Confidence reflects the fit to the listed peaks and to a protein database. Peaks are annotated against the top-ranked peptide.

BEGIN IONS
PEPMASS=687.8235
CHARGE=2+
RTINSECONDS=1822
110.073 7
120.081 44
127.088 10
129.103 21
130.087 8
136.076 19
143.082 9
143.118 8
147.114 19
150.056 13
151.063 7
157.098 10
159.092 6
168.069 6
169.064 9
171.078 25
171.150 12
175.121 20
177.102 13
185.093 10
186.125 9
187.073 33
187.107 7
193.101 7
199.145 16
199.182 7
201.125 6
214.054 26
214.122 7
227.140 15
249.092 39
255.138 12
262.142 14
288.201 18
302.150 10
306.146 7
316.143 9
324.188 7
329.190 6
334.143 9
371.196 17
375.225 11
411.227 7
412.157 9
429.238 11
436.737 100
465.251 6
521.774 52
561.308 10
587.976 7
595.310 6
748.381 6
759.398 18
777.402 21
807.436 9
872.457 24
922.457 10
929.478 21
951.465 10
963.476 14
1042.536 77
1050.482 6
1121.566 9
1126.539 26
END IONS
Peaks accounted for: 147.11 y1; 262.14 y2; 375.23 y3; 777.40 y7; 963.48 y8; 1126.54 y9; 249.09 b2; 412.16 b3; 129.10 y1-H2O; 130.09 y1-NH3; 759.40 y7-H2O; 185.09 b2-CH4SO; 136.08 immonium Y; 159.09 immonium W
Potential peptides:
  TM(ox)YWTDSVLDK | secure, 99%
Formula: C61H91N13O21S; Precursor error: +11.0 ppm; Cleavages seen: 6 of 10; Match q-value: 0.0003; From protein: Nidogen-2 (NID2, Q14112); Residues: 1199-1209; Order taken from the database: T1-M2, T5-V8

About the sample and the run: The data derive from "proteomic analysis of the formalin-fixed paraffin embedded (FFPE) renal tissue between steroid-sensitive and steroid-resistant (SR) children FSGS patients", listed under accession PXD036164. Sample source (organism): Homo sapiens. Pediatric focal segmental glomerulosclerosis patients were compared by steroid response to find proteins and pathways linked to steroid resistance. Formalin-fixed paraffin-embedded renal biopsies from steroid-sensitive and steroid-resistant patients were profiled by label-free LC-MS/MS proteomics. Sample conditions: material: kidney biopsy, formalin-fixed paraffin-embedded; clinical group: focal segmental glomerulosclerosis (children). Digestion of the proteins employed trypsin. Data were collected with HCD fragmentation on Q Exactive HF.